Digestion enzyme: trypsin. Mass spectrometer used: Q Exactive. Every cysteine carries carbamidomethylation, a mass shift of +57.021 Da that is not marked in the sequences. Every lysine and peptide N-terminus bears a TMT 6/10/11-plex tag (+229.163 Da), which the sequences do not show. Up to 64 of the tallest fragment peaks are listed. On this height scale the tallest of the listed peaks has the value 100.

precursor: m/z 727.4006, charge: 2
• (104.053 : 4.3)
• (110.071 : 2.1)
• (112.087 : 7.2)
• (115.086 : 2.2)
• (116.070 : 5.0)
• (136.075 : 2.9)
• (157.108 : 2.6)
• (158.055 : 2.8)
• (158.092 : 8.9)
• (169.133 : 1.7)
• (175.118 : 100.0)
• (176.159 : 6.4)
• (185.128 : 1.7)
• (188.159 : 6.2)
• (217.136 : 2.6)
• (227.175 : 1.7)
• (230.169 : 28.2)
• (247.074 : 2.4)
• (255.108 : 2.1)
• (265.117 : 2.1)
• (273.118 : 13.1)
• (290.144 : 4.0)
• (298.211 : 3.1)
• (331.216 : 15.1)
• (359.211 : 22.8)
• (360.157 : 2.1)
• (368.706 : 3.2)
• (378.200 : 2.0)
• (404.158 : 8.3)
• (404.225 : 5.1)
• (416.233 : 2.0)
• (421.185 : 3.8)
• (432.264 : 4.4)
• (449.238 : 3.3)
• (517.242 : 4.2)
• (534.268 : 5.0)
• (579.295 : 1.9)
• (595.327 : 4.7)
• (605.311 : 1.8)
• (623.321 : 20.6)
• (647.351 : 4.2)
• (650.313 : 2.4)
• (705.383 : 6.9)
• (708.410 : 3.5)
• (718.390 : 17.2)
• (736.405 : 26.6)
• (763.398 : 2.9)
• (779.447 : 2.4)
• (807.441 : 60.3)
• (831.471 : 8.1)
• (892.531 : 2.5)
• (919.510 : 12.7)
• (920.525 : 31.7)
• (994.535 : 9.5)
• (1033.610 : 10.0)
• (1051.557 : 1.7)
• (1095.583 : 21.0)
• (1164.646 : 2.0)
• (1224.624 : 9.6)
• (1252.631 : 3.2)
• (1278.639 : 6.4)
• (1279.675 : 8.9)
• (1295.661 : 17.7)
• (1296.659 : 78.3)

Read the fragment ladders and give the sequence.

A neutral mass of 1452.787 Da follows from the precursor at m/z 727.4006 with charge 2+.

y ions, from the C-terminus, starting at water plus a proton (19.018):
y1 175.118: +156.100 = R
y2 290.144: +115.026 = D
y3 421.185: +131.041 = M
y4 534.268: +113.083 = L/I
y5 647.351: +113.083 = L/I
y6 718.390: +71.039 = A
y7 831.471: +113.081 = L/I
y8 994.535: +163.064 = Y
y9 1095.583: +101.048 = T
MH+ exceeds the last y ion by 358.21, corresponding to E with the terminal +229.16

b ions read from the N-terminal end; the starting point is a proton (1.007):
b1 359.211: +358.204 = E with the terminal +229.16
b3 623.321: +264.110 = possibly T + Y (order not shown)
b4 736.405: +113.084 = L/I
b5 807.441: +71.036 = A
b6 920.525: +113.084 = L/I
b7 1033.610: +113.085 = L/I
b8 1164.646: +131.036 = M
b9 1279.675: +115.029 = D
From the last b ion up to MH+ less water: 156.11 = R

Assigned peptide ETYLAILMDR, theoretical mass 1452.785 Da. The masses do not tell L from I, so that choice is not read from the ladders.

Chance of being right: 0.99
Matched peaks:
y1 +R: 175.118
y2 +D: 290.144
y3 +M: 421.185
y4 +L: 534.268
y5 +I: 647.351
y6 +A: 718.390
y7 +L: 831.471
y8 +Y: 994.535
y9 +T: 1095.583
b1 +E: 359.211
b3 +TY: 623.321
b4 +L: 736.405
b5 +A: 807.441
b6 +I: 920.525
b7 +L: 1033.610
b8 +M: 1164.646
b9 +D: 1279.675
y1-H2O: 157.108
y1-NH3: 158.092
y2-NH3: 273.118
y3-NH3: 404.158
y4-NH3: 517.242
b3-H2O: 605.311
a1: 331.216
a2: 432.264
a3: 595.327
a4: 708.410
a5: 779.447
a6: 892.531
int LA: 185.128
int IL: 227.175
int MD: 247.074
int TY: 265.117
int LAI: 298.211
int LMD: 360.157
int TYL: 378.200
int TYLA: 449.238
imm. M: 104.053
imm. R-NH3: 112.087
imm. Y: 136.075
tag ion: 230.169